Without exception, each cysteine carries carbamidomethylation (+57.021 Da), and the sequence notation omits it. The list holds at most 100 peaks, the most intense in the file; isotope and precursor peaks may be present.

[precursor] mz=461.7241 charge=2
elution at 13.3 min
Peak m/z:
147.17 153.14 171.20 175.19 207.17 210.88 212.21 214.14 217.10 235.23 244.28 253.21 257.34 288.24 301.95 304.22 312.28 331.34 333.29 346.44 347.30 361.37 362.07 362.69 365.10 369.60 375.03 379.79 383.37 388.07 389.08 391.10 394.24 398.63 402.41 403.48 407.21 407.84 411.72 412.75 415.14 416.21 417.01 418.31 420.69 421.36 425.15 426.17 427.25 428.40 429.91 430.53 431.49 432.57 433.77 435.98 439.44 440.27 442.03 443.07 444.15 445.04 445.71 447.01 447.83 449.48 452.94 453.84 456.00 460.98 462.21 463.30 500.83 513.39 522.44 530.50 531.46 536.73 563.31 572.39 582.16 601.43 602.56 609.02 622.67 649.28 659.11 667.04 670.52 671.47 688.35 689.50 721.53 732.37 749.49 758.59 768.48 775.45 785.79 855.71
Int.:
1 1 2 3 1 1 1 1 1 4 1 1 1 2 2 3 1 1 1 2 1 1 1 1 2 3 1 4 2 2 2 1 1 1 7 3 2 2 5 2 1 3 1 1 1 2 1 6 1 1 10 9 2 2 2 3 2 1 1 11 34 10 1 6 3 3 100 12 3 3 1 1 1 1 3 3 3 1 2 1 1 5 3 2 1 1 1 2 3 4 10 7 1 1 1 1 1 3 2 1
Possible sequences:
#1 M(ox)SSAQNLR (high)
Molecular formula: C35H63N13O14S | Theoretical neutral mass: 921.4338 Da | Precursor mass error: -0.2 ppm | Explained intensity: 38% | Backbone bonds with an ion: 6 of 7 | Precursor neutral mass: 921.434 Da | Order not fixed by the main ion series: N6-L7
Fragment matches: 452.94 precursor-H2O^2+, 688.35 y6, 402.41 y3, 601.43 y5, 235.23 b2, 671.47 y6-NH3, 175.19 y1, 530.50 y4, 304.22 b3-H2O, 670.52 y6-H2O, 775.45 y7

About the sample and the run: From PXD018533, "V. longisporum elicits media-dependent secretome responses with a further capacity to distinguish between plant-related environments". Taxonomy: Verticillium longisporum. Sample details: strain: Vl43; material: culture supernatant (exoproteome); medium: simulated xylem medium; time: 4 days in test medium after 4 days pre-culture. Peptides were produced with trypsin as the protease. Acquisition: CID on LTQ Orbitrap Velos. Expect fragment mass errors of up to 0.5 m/z.